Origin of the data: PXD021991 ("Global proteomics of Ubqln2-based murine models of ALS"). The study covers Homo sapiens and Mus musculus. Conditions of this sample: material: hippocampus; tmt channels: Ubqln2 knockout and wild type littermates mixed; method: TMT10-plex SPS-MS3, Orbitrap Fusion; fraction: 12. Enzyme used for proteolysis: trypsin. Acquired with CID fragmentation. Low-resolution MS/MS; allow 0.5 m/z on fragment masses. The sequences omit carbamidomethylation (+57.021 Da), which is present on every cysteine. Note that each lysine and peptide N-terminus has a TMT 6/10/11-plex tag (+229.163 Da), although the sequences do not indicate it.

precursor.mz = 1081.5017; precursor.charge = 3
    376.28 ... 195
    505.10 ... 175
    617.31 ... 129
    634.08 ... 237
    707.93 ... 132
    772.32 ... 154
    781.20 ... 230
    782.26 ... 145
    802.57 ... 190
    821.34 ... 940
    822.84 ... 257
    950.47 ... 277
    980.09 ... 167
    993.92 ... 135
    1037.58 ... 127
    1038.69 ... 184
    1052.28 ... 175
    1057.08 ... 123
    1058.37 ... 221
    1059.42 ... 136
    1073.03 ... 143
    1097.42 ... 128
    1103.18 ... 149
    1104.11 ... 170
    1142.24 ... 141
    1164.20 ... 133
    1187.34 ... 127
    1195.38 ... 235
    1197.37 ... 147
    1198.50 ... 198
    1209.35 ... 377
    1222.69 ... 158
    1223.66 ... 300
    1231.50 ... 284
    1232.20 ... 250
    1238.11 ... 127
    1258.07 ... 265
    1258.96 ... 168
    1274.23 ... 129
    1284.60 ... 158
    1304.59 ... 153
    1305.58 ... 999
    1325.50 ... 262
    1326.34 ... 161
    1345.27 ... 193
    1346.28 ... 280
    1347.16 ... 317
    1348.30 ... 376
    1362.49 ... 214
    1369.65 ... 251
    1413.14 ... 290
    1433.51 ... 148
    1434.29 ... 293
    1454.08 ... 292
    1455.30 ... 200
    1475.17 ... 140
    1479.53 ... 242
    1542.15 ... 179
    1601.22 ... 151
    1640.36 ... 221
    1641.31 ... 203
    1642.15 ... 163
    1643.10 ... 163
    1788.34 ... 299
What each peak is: 821.34 b12++; 1348.30 y19-H2O++ or y19-NH3++; 1325.50 y8; 634.08 y3; 781.20 y4; 1640.36 b12; 1641.31 b12 isotope; 376.28 y1; 505.10 y2; 1326.34 y8 isotope; 1304.59 b19++; 1103.18 b16++; 1433.51 b21++; 1197.37 y7; 782.26 y4 isotope
Peptide candidates:
- TTPQYM[Oxidation]EGMEQVFEQCQQFEEK as its M+1 isotope - 0.80
Measured neutral mass: 3241.483 Da (M+1 peak)